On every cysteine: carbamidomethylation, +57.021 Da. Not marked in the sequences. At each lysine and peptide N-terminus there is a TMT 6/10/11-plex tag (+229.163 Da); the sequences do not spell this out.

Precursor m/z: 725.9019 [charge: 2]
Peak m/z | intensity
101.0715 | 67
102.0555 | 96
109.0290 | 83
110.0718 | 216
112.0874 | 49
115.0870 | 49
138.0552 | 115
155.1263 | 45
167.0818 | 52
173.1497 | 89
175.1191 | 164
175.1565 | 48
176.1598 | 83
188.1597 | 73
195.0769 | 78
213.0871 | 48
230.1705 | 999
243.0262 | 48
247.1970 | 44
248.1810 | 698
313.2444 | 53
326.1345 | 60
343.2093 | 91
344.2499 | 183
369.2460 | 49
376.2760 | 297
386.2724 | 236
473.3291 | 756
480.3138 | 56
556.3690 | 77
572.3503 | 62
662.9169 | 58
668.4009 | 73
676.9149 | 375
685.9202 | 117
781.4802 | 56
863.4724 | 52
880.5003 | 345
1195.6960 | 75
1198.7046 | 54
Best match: RWPQT[+79.9663]PK
Conf.: very high, 99%
Theoretical neutral mass: 1449.7899 Da; Matched intensity: 53%; Bonds covered: 4 of 6; Organism: Homo sapiens; Precursor neutral mass: 1449.789 Da
Peak labels: 230.1705 cleaved tag, 473.3291 y2, 676.9149 precursor-98^2+, 880.5003 b5-98, 376.2760 y1, 386.2724 b1, 556.3690 y3-98, 101.0715 imm. Q, 572.3503 b2, 781.4802 y5-98, 112.0874 imm. R-17

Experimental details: Species: Homo sapiens. The study examines how estrogen signaling in breast cancer cells acts upstream and downstream of mTORC1 by comparing phosphoproteomes of cells treated with estrogen alone or with estrogen plus the mTOR inhibitor rapamycin. The samples were TMT-labelled and pooled, and each run holds all conditions mixed. The sample: strain: MCF-7; material: cells; mixed conditions: estrogen; estrogen plus rapamycin. Spectra from Q Exactive.